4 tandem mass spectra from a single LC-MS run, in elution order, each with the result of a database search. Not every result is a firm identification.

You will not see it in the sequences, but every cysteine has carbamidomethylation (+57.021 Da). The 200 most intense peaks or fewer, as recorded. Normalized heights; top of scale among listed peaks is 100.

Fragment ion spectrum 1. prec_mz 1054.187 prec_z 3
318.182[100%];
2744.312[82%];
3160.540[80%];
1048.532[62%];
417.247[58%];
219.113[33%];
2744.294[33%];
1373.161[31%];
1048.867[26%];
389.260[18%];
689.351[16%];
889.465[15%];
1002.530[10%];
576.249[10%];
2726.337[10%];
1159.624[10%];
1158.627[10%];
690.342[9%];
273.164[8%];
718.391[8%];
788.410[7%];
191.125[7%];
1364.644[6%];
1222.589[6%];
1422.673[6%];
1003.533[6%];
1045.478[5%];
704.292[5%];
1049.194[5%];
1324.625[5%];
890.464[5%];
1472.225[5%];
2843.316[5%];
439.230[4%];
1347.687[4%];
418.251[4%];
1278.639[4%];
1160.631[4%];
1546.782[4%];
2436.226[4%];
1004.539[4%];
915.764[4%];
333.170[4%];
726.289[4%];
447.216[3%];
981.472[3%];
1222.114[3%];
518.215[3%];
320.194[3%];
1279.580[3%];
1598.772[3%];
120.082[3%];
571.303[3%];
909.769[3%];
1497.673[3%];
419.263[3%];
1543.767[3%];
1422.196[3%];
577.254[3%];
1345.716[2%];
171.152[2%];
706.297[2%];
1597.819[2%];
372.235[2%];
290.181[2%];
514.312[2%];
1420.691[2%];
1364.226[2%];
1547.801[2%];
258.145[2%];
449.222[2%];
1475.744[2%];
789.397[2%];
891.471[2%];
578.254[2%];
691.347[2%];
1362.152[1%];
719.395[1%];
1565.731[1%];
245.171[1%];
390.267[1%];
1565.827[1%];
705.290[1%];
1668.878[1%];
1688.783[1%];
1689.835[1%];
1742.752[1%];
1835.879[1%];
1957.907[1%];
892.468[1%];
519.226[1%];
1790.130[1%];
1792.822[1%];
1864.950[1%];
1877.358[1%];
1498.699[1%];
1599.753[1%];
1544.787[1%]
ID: AFVVPGFTDADGVGYVAQGEGVLTVIENGEK, carrying a sodium ion in place of a proton (+21.982 Da) at an undetermined site
Confidence in the match: possible
Fragment assignments: y3 at 333.170, y4 at 447.216, y5 at 576.249, y6 at 689.351, y7 at 788.410, y8 at 889.465, y9 at 1002.530, y11 at 1158.627, y15 at 1543.767, y27 at 2744.294, y28 at 2843.316, y28 2+ at 1422.196, b2 at 219.113, b3 at 318.182, b4 at 417.247, b5 at 514.312, b7 at 718.391, b17 at 1688.783, y2-H2O at 258.145, y11-NH3 2+ at 571.303, y27-H2O at 2726.337, b16-H2O at 1599.753, a3 at 290.181, p-NH3 3+ at 1048.532, p at 3160.540, imm F at 120.082, b4 13C at 418.251, y5 13C at 577.254, y5 13C2 at 578.254, b7 13C at 719.395, y8 13C at 890.464, y8 13C2 at 891.471, y8 13C3 at 892.468, y9 13C at 1003.533, y9 13C2 at 1004.539, p-NH3 3+ 13C at 1048.867, p-NH3 3+ 13C2 at 1049.194, y11 13C at 1159.624, y11 13C2 at 1160.631

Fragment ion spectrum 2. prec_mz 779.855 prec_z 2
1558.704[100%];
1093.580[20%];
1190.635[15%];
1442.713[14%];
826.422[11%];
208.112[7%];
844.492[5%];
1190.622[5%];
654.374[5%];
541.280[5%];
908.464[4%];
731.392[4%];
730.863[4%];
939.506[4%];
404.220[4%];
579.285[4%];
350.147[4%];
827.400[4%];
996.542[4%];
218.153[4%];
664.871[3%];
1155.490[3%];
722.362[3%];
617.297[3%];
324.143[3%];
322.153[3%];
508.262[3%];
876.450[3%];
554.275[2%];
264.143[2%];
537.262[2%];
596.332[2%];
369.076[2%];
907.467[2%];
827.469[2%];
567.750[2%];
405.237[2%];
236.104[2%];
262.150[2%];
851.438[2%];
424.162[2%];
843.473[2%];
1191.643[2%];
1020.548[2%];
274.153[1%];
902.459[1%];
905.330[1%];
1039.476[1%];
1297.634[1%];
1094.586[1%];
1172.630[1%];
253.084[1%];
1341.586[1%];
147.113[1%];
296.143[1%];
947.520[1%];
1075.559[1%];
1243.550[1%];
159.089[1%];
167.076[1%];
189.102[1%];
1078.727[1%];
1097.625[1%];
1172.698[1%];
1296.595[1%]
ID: GGSS(+79.97)PPGIGDIHWAK
Confidence in the match: likely
Next best: GGS(+79.97)SPPGIGDIHWAK - unlikely
The doubt is over which residue is modified.
Fragment assignments (top candidate): y1 at 147.113, y2 at 218.153, y4 at 541.280, y5 at 654.374, y7 at 826.422, y8 at 939.506, y9 at 996.542, y10 at 1093.580, y11 at 1190.635, b4 at 369.076, b10 at 905.330, b12 at 1155.490, b13 at 1341.586, y10-H2O at 1075.559, y11-H2O at 1172.630, p-H3PO4 2+ at 730.863, p at 1558.704, imm W at 159.089, y10 13C at 1094.586, y11 13C at 1191.643

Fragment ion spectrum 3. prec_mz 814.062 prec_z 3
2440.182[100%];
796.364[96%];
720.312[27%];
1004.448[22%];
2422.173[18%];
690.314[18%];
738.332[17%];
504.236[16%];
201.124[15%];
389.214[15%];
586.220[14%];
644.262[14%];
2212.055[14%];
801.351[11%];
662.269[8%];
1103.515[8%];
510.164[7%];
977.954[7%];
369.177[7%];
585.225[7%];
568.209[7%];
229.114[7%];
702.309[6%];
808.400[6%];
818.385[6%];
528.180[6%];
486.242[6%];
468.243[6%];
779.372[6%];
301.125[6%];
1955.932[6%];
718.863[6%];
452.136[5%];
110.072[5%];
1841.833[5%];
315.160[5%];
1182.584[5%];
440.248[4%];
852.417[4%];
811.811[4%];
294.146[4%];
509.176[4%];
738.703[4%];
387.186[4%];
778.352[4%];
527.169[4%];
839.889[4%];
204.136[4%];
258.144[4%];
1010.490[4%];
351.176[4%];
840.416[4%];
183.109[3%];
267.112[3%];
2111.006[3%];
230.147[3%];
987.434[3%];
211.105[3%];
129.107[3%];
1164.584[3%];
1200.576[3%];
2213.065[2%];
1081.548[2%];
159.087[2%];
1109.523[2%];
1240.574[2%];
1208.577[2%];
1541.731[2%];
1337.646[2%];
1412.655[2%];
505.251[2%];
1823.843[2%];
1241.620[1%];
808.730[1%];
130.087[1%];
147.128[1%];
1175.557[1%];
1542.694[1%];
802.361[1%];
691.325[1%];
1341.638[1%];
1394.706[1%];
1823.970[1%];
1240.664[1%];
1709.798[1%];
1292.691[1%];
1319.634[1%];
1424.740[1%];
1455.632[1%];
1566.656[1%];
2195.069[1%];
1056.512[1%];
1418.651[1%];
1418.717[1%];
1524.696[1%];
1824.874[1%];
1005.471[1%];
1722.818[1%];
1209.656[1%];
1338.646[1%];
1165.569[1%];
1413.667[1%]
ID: EVTGVLYHEATHVWQWN(+0.98)GQGK
Confidence in the match: confident
Fragment assignments: y2 at 204.136, y4 at 389.214, y5 at 504.236, y6 at 690.314, y7 at 818.385, y8 at 1004.448, y9 at 1103.515, y10 at 1240.574, y11 at 1341.638, y12 at 1412.655, y13 at 1541.731, y14 2+ at 839.889, y15 at 1841.833, y16 2+ at 977.954, y18 at 2111.006, y19 at 2212.055, b2 at 229.114, b4 at 387.186, b11 at 1200.576, b12 at 1337.646, b13 2+ at 718.863, y1-NH3 at 130.087, y3-NH3 at 315.160, y7-NH3 at 801.351, y8-NH3 at 987.434, y13-NH3 at 1524.696, y15-H2O at 1823.843, y19-NH3 at 2195.069, b2-H2O at 211.105, b4-H2O at 369.177, b5-H2O at 468.243, b9-H2O at 1010.490, b10-H2O at 1081.548, b11-H2O at 1182.584, b12-H2O at 1319.634, b13-H2O at 1418.717, a2 at 201.124, p-NH3 3+ at 808.400, internal VTG at 258.144, imm H at 110.072, y7-NH3 13C at 802.361, p-NH3 3+ 13C at 808.730, b12 13C at 1338.646, y12 13C at 1413.667, y19 13C at 2213.065

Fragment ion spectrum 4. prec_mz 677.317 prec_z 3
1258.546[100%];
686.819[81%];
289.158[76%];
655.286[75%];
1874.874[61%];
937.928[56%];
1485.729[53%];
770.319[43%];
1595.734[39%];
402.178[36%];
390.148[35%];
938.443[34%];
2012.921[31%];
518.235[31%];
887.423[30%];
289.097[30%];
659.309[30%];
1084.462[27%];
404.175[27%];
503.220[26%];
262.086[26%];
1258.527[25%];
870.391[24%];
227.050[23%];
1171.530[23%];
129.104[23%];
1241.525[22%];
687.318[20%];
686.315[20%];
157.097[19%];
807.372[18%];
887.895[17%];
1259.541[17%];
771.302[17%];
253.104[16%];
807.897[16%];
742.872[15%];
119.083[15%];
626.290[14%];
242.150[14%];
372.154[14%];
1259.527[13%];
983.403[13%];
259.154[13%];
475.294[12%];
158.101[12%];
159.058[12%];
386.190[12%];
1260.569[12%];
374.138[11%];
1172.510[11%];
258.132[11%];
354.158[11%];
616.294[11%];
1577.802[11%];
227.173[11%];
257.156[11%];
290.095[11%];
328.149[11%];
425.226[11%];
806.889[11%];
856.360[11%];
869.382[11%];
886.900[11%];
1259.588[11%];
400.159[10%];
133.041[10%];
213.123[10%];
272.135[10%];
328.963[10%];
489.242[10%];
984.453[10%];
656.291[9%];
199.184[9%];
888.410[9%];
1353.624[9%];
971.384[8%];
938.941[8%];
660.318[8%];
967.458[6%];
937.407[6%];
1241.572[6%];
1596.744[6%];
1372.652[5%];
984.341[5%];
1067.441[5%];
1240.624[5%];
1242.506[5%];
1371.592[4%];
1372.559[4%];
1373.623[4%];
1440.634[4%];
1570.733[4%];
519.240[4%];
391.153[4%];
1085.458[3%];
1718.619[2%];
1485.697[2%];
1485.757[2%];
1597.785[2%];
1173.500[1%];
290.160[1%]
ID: GVTCQLISSTNVDHNN(+0.98)GGR
Confidence in the match: probable
Fragment assignments: y3 at 289.158, y5 at 518.235, y6 at 655.286, y6 2+ at 328.149, y7 at 770.319, y8 at 869.382, y10 at 1084.462, y11 at 1171.530, y12 at 1258.546, y13 2+ at 686.315, y14 2+ at 742.872, y15 2+ at 806.889, y16 2+ at 886.900, y17 2+ at 937.407, b2 at 157.097, b6 at 659.309, y3-NH3 at 272.135, y10-NH3 at 1067.441, y12-NH3 at 1241.525, y13-H2O at 1353.624, y15-NH3 at 1595.734, b4-H2O at 400.159, a2 at 129.104, internal CQL at 402.178, y3 13C at 290.160, y5 13C at 519.240, y6 13C at 656.291, b6 13C at 660.318, y10 13C at 1085.458, y12 13C at 1259.541, y15-NH3 13C at 1596.744

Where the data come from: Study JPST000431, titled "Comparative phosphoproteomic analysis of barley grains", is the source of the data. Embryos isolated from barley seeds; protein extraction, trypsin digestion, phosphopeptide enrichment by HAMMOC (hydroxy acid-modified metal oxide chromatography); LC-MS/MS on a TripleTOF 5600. Protease: trypsin. Data acquired on TripleTOF 5600.